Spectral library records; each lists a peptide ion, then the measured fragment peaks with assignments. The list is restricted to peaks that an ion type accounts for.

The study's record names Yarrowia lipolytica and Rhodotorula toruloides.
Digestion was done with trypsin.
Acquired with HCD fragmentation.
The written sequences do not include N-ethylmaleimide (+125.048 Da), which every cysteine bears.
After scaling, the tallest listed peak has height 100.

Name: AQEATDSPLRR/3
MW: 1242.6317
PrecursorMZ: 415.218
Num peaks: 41
112.086 2 immonium R-NH3
145.096 2 internal AT-CO
155.081 4 internal AT-H2O
158.092 1 y1-NH3
173.091 6 internal AT
175.118 14 y1
183.076 23 b2-NH3
189.086 1 internal TD-CO
200.102 18 b2
201.086 4 internal EA
217.082 2 internal TD
258.109 1 internal QE
262.668 3 y4-NH3²⁺
271.182 4 y4²⁺
304.112 2 internal TDS
305.690 1 y5-H2O²⁺
306.184 2 y5-NH3²⁺
312.119 2 b3-NH3
314.195 1 y2-NH3
314.698 75 y5²⁺
329.145 2 b3
372.212 8 y6²⁺
409.539 2 p-NH3³⁺
422.735 15 y7²⁺
427.276 1 y3-NH3
449.249 2 y8-H2O²⁺
449.742 1 y8-NH3²⁺
454.278 2 internal SPLR
458.254 41 y8²⁺
513.770 21 y9-H2O²⁺
522.775 100 y9²⁺
524.330 8 y4-NH3
541.357 2 y4
577.798 2 y10-H2O²⁺
578.292 42 y10-NH3²⁺
586.805 6 y10²⁺
611.363 6 y5-NH3
628.390 4 y5
726.389 6 y6-NH3
743.414 1 y6
827.436 4 y7-NH3
Estimated confidence: high, 99%

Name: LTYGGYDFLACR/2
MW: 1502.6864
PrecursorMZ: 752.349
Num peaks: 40
120.080 3 immonium F
136.075 47 immonium Y
175.118 4 y1
187.143 23 a2
193.096 4 internal YG-CO
197.128 7 b2-H2O
215.138 21 b2
221.091 8 internal YG
233.164 4 internal FL-CO
237.123 14 internal TY-CO
247.107 1 internal TY-H2O
261.159 6 internal FL
265.117 3 internal TY
278.113 7 internal YGG
279.097 2 internal YD
322.140 3 internal TYG
336.120 1 internal GYD
360.191 8 b3-H2O
379.159 1 internal TYGG
393.141 1 internal GGYD
403.175 6 y2
435.223 3 b4
441.174 1 internal YGGY
457.182 1 y3-NH3
474.213 16 y3
539.251 5 internal YDFL
587.297 10 y4
636.776 1 y10-NH3²⁺
645.285 19 y10²⁺
655.312 1 b6
734.363 27 y5
743.345 3 p-H2O²⁺
849.392 33 y6
994.442 1 y7-H2O
1012.455 19 y7
1069.476 41 y8
1126.498 100 y9
1289.562 77 y10
1372.593 1 y11-H2O
1390.610 16 y11
Estimated confidence: high, 99%

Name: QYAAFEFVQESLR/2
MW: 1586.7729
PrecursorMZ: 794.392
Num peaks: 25
120.080 39 immonium F
136.075 12 immonium Y
175.118 6 y1
201.122 7 internal SL
264.133 20 a2
274.118 8 b2-H2O
277.117 10 internal FE
292.127 15 b2
345.157 6 b3-H2O
346.138 33 b3-NH3
363.165 18 b3
375.235 8 y3
416.189 9 b4-H2O
417.176 25 b4-NH3
504.277 12 y4
564.241 8 b5-NH3
632.333 22 y5
692.297 6 b6-H2O
731.403 23 y6
785.386 100 p-H2O²⁺
878.470 45 y7
1007.511 52 y8
1154.581 63 y9
1225.618 49 y10
1296.654 69 y11
Estimated confidence: high, 99%

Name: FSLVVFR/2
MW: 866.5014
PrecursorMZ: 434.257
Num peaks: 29
120.080 97 immonium F
158.091 2 y1-NH3
173.127 5 internal SL-CO
175.118 11 y1
185.164 11 internal LV-CO
201.122 3 internal SL
207.112 46 a2
213.159 6 internal LV
217.096 10 b2-H2O
219.149 2 internal VF-CO
235.107 29 b2
247.142 1 internal VF
300.191 3 internal SLV
305.160 8 y2-NH3
317.207 3 y5²⁺
322.186 11 y2
330.180 21 b3-H2O
348.191 4 b3
404.228 4 y3-NH3
419.265 3 a4
421.255 58 y3
425.250 2 p-H2O²⁺
447.259 2 b4
503.295 1 y4-NH3
520.323 87 y4
616.380 1 y5-NH3
633.407 100 y5
702.429 8 y6-H2O
720.439 86 y6
Estimated confidence: high, 99%